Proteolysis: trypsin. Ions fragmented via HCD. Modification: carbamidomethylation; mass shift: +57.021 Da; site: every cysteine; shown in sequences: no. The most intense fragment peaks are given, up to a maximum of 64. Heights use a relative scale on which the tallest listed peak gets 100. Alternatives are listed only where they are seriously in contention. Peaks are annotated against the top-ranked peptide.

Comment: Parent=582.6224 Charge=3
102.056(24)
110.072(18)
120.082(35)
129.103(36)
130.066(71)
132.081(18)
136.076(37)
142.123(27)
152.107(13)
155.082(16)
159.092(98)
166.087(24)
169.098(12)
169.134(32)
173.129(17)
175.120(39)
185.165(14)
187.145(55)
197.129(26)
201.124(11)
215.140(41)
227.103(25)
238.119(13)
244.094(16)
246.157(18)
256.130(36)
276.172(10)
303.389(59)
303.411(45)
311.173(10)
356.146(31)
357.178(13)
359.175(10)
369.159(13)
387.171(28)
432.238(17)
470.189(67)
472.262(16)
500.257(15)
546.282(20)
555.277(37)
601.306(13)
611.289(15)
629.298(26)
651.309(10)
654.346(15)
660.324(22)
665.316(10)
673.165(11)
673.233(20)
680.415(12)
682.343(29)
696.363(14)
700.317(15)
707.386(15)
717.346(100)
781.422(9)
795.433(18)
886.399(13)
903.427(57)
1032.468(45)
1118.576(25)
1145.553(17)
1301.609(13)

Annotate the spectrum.
y1 +R = 175.120, y2 +A = 246.157, y3 +W = 432.238, y4 +N = 546.282, y5 +N = 660.324, y6 +G = 717.346, y6++ = 359.175, y7 +W = 903.427, y8 +E = 1032.468, y9 +I = 1145.553, b2 +LT = 215.140, b6 = 601.306, y6-NH3 = 700.317, y7-NH3 = 886.399, b2-H2O = 197.129, a2 = 187.145, int. TPG-H2O = 238.119, int. TPG = 256.130, int. TPGT = 357.178, int. PGTM = 387.171, int. PGTMI = 500.257, int. PGTMIE = 629.298, imm(E) = 102.056, imm(W) = 159.092

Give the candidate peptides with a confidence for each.
LTPGTMIEWGNNWAR
Estimated probability: 99%
Also possible: nothing close

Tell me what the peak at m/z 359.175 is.
The m/z 359.175 peak is y6++, meaning the last 6 residues (GNNWAR), charge 2+.

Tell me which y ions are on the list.
y1, y2, y3, y4, y5, y6, y7, y8 and y9.